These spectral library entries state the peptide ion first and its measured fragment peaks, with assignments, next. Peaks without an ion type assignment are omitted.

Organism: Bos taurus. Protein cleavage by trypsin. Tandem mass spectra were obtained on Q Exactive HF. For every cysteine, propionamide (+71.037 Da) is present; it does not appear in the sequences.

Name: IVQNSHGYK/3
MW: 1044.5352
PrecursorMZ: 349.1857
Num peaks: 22
74.061 9 y1++
84.045 10 imm. Q-NH3
84.081 12 imm. K-NH3
86.097 100 imm. L/I
101.071 9 imm. Q
110.071 5 imm. H
129.102 16 y1-H2O
130.086 7 y1-NH3
136.076 6 imm. Y
147.113 12 y1
185.165 29 a2
213.159 5 b2
228.134 9 internal VQ
359.683 21 b7-H2O++
367.198 8 y3
408.193 19 y7-H2O++
408.686 33 y7-NH3++
417.196 45 y7++
466.732 6 y8++
591.286 4 y5
705.329 13 y6
816.358 4 y7-NH3
Estimated confidence: confident, 99%

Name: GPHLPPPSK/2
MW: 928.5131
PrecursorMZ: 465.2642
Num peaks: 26
70.066 32 imm. P
84.081 16 imm. K-NH3
86.097 21 imm. L/I
110.072 35 imm. H
127.087 22 a2
129.102 34 y1-H2O
130.086 15 y1-NH3
147.113 25 y1
155.081 11 b2
195.113 6 internal PP
223.156 29 internal HL-CO
234.144 6 y2
251.151 32 internal HL
274.130 39 b3-H2O
292.140 56 b3
300.169 25 b6++
331.197 26 y3
377.230 28 a4
379.195 6 internal PPPS
388.224 28 y7++
405.225 31 b4
428.249 34 y4
502.276 10 b5
507.291 9 y5-H2O
525.303 100 y5
638.384 14 y6
Estimated confidence: confident, 99%

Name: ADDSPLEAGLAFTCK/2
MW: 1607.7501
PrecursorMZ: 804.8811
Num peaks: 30
120.081 15 imm. F
129.102 11 y1-H2O
147.113 16 y1
159.077 12 a2
175.071 13 internal DS-CO
183.149 42 internal PL-CO
185.094 10 internal SP
187.071 38 b2
203.067 18 internal DS
211.145 34 internal PL
302.098 33 b3
318.093 17 internal DDS
321.160 46 y2
340.187 33 internal PLE
371.118 21 b4-H2O
389.131 35 b4
411.225 22 internal PLEA
422.207 47 y3
468.169 9 b5-H2O
486.184 12 b5
569.275 50 y4
610.822 52 y11++
640.312 48 y5
753.398 15 y6
810.417 91 y7
881.451 100 y8
992.484 16 y9-H2O
1010.494 75 y9
1123.591 29 y10
1220.631 84 y11
Estimated confidence: confident, 99%

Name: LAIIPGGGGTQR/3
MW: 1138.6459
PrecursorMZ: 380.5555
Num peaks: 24
84.045 6 imm. Q-NH3
86.097 100 imm. L/I
115.050 6 internal GG
155.081 11 internal PG
157.133 13 a2
175.119 11 y1
185.128 28 b2
212.102 5 internal PGG
222.121 12 y4-H2O++
250.632 18 y5-H2O++
269.123 4 internal PGGG
298.213 36 b3
303.179 12 y2
356.180 13 y8-H2O++
365.185 22 y8++
383.299 9 a4
404.225 7 y3
411.297 15 b4
461.246 15 y4
518.266 11 y5
575.289 15 y6
614.298 5 y7-H2O
632.309 34 y7
729.359 15 y8
Estimated confidence: confident, 99%